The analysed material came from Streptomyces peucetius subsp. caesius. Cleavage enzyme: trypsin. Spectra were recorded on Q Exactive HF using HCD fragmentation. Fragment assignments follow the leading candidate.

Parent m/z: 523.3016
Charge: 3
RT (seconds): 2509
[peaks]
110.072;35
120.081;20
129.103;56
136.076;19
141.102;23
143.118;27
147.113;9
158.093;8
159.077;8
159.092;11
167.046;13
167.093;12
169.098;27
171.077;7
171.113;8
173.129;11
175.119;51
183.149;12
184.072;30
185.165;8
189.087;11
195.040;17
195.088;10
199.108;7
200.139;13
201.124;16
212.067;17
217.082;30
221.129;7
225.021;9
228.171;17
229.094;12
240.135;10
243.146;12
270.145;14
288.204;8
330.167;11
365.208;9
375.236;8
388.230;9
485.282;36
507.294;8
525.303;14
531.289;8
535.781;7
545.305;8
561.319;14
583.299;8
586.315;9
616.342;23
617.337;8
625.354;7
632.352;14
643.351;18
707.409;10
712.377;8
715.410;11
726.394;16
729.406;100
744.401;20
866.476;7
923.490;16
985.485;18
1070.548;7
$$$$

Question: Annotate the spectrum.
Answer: 175.119 -> y1 +R | 388.230 -> y4 +AAA | 485.282 -> y5 +P | 243.146 -> y5(2+) | 643.351 -> y7 +GT | 744.401 -> y8 +T | 199.108 -> b2 +TP | 270.145 -> b3 +A | 525.303 -> b6 +ALA | 158.093 -> y1-NH3 | 726.394 -> y8-H2O | 507.294 -> b6-H2O | 707.409 -> b8-H2O | 171.113 -> a2 | 240.135 -> int PAA

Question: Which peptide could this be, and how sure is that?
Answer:
* TPAALAVTVTGTPAAAR	confident

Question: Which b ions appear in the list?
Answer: b2, b3 and b6.

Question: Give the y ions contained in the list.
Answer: y1, y4, y5, y7 and y8.